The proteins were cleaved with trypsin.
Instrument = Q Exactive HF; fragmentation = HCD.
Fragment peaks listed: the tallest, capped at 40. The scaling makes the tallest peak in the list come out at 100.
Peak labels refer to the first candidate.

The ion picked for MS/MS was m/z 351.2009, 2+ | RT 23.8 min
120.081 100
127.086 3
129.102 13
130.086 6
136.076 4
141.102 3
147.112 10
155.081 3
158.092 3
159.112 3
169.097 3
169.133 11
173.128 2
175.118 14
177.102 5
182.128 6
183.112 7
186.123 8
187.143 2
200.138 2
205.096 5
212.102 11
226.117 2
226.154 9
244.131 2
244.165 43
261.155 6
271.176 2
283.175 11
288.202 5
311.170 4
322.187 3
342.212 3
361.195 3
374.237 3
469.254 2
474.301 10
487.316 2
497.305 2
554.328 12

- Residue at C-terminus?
  Lysine (K).

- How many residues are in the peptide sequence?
  It contains 7 residues.

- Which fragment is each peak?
  147.112 → y1
244.165 → y2
497.305 → y5
554.328 → y6
205.096 → b2
129.102 → y1-H2O
130.086 → y1-NH3
226.154 → y2-H2O
177.102 → a2
127.086 → GP-CO internal
155.081 → GP internal
212.102 → GGP internal
311.170 → GGPV internal
120.081 → imm(F)

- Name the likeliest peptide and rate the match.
  FGGPVPK [98%]

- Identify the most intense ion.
  The peak at m/z 120.081 belongs to imm(F), i.e. the immonium ion of phenylalanine.

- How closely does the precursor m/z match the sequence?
  From the calculated m/z, 351.2027, an error of -5.1 ppm follows.

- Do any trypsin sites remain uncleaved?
  No missed sites.

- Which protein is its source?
  Predicted gene, 61610 (Gm61610, A0ABA7IXF1), residues 75 to 81.